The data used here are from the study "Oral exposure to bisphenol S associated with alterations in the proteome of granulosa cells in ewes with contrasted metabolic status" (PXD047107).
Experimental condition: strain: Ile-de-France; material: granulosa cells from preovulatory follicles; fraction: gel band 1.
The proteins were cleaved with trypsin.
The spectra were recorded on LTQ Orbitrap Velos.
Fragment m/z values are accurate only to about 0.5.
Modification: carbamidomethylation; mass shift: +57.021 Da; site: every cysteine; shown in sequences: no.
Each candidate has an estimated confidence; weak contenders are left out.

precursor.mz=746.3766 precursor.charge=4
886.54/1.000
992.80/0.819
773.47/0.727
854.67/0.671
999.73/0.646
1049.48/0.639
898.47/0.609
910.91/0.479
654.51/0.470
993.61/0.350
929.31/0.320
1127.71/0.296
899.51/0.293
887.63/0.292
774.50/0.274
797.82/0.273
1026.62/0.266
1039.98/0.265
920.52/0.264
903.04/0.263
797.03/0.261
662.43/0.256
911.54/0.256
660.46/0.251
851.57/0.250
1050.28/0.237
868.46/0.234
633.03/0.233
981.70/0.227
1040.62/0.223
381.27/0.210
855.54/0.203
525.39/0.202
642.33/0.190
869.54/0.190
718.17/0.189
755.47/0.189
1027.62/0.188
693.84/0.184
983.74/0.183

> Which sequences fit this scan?
DSNKNTLIIYLDKISHTQEDCLSFK (near certain, 99%)

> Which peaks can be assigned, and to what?
y3: 381.27
y10 2+: 633.03
b6-H2O: 642.33
y5: 654.51
b6: 660.46
y16 3+: 662.43
b7-H2O: 755.47
b7: 773.47
b7 isotope: 774.50
y13 2+: 797.03
y14 2+: 854.67
b22 3+ or b8-H2O: 868.46
b8: 886.54
b8 isotope: 887.63
y7: 898.47
y7 isotope: 899.51
y15 2+: 910.91
b9-H2O: 981.70
y16-H2O 2+: 983.74
y16 2+: 992.80
b9: 999.73
y8: 1026.62
y8 isotope: 1027.62
y17 2+: 1049.48
y9: 1127.71

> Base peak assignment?
You are looking at b8 at m/z 886.54, which corresponds to the first 8 residues (DSNKNTLI), charge 1+.